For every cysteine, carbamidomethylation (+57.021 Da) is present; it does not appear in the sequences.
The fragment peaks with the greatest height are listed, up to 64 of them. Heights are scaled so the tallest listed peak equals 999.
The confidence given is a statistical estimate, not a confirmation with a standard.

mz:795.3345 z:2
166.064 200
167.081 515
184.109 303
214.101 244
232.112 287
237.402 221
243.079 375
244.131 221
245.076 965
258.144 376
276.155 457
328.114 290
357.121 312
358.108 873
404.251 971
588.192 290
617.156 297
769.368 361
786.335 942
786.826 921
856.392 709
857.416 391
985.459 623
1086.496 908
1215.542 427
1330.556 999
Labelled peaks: none made
Proposed peptides: no reliable match

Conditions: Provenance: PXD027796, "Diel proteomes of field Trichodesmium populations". Protease used: trypsin. Spectrometer: Q Exactive HF.